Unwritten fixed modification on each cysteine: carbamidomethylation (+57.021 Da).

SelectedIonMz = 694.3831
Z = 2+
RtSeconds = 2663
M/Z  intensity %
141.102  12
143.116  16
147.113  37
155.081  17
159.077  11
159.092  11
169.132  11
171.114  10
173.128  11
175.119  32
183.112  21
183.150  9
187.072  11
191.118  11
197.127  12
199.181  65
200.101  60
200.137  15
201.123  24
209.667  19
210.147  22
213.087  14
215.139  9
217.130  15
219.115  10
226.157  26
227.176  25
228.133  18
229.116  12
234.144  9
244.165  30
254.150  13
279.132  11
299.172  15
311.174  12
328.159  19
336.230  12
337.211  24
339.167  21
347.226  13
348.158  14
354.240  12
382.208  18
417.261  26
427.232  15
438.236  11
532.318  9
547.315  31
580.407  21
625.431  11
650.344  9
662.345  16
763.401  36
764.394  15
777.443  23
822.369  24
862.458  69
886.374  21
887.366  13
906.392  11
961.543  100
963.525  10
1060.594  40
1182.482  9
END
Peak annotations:
- y1, 175.119
- y5, 547.315
- y6, 662.345
- y7, 763.401
- y7++, 382.208
- y8, 862.458
- y9, 961.543
- y10, 1060.594
- b3, 200.101
- b4, 328.159
- b5, 427.232
- internal AQV, 299.172
Match: GAAQVVVTDLSATR, probability 0.99
Molecular formula: C58H102N18O21; Calculated mass: 1386.7467 Da; Matched intensity: 34%; Backbone bonds with an ion: 8 of 13; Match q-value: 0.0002; Protein: Sorbitol dehydrogenase (SORD, Q00796); Organism: Homo sapiens; Measured neutral mass: 1386.752 Da; Residues the ladder does not order: G1-A3, L10-T13

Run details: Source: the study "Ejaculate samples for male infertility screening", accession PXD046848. Biological source: Homo sapiens. Experimental condition: material: whole ejaculate; clinical group: healthy normozoospermic fertile. The protease here was trypsin. The instrument in this experiment was Q Exactive HF.